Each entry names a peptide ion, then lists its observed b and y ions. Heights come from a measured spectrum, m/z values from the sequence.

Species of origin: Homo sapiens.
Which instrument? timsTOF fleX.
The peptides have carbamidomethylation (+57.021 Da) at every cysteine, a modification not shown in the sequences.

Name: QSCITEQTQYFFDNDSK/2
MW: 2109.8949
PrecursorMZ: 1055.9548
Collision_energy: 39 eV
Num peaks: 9
463.2147 69 y4
578.2416 91 y5
725.3101 100 y6
872.3785 82 y7
948.4091 64 b8
1035.4418 100 y8
1076.4677 80 b9
1163.5004 96 y9
1392.6067 65 y11

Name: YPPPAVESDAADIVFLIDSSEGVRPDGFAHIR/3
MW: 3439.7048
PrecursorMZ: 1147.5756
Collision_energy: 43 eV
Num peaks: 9
526.2660 26 b5
700.3889 74 y6
764.3868 68 y14^2
841.4091 27 b8
1114.5947 76 y20^2
1207.6268 100 y22^2
1265.1290 69 b24^2
1542.2753 35 y29^2
1590.8016 62 y30^2

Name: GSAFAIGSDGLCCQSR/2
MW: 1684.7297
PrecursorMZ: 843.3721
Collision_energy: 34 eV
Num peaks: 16
262.1510 88 y2
363.1663 83 b4
434.2034 56 b5
547.2875 73 b6
550.2402 84 y4
604.3090 95 b7
691.3409 56 b8
710.2709 91 y5
806.3679 67 b9
863.3893 39 b10
880.3764 83 y7
995.4033 19 y8
1082.4353 59 y9
1139.4568 94 y10
1252.5409 45 y11
1323.5780 100 y12

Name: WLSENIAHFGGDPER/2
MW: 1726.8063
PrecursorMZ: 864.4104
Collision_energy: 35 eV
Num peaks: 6
516.2413 46 y4
516.2453 61 b4
743.3723 75 b6
1212.5756 75 y11
1212.5796 90 b11
1341.6182 100 y12

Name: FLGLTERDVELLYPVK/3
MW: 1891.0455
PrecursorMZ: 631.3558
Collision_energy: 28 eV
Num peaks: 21
318.1812 39 b3
343.2340 44 y3
431.2653 34 b4
506.2973 58 y4
580.8010 47 b10^2
616.3559 44 y10^2
619.3813 36 y5
637.3430 6 b11^2
680.8772 27 y11^2
731.4010 47 y12^2
732.4655 25 y6
787.9431 34 y13^2
816.4538 84 y14^2
817.4567 100 b7
861.5081 25 y7
872.9958 26 y15^2
873.4772 23 b15^2
932.4836 7 b8
1031.5520 20 b9
1160.5946 41 b10
1386.7627 30 b12